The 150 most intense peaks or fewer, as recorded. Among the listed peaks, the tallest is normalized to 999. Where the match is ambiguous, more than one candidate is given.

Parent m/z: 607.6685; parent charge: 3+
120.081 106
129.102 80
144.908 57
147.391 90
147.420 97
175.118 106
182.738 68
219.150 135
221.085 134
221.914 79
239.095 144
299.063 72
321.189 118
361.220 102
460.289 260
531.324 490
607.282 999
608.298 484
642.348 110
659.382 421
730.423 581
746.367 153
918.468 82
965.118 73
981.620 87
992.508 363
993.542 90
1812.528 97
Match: VFKYPELDVAQAVVSR
Conf.: high
Modifications: none
Chemical formula: C84H133N21O24
Calculated monoisotopic mass: 1819.9832 Da
Bonds covered: 8 of 15
From protein: Eukaryotic translation initiation factor 2A (LOC113492764, A0A7E5VD70)
Organism: Trichoplusia ni
Measured neutral mass: 1819.984 Da
Interpreted peaks: imm F 120.08; y1 175.12; a2 219.15; y6-H2O++ 321.19; y3 361.22; y4 460.29; y5 531.32; y12++ 642.35; y6 659.38; y7 730.42; b8 992.51

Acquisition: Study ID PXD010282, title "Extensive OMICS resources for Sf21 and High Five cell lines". The study's record names Spodoptera frugiperda and Trichoplusia ni. Recorded for this sample: strain: High Five; material: cells; extract: tryptic peptides, high pH reversed-phase prefractionated; method: MaxQuant Andromeda peak list, HCD FTMS. The protein sample was treated with trypsin for digestion. Fragments with a clear isotope pattern were recalculated as singly charged ions.